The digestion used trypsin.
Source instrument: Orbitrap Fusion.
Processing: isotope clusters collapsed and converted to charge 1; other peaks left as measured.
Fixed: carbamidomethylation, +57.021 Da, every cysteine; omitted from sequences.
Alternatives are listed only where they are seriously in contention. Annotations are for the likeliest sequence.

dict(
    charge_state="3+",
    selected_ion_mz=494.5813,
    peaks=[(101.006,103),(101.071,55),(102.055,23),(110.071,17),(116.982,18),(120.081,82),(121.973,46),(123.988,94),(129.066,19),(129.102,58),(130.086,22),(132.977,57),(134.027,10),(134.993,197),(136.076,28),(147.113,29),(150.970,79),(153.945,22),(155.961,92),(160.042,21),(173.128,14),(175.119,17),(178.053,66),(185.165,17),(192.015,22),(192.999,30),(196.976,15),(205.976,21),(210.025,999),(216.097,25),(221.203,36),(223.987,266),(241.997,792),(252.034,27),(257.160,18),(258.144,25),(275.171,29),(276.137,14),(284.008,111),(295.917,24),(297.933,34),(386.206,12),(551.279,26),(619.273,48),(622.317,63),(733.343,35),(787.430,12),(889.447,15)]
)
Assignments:
101.071: imm. Q
102.055: imm. E
120.081: imm. F
129.102: y1-H2O
130.086: y1-NH3
147.113: y1
257.160: y2-H2O
258.144: y2-NH3
275.171: y2
276.137: b2
386.206: y3-H2O
551.279: y4
619.273: b5
622.317: y5
733.343: y6-NH3
Peptide: M(+15.99)KDVELQAFEQK (0.90)
Calculated monoisotopic mass: 1480.7232 Da | Error: -0.7 ppm | Stretches of unproven order: M1-K2, D3-E5, L6-Q7, F9-E10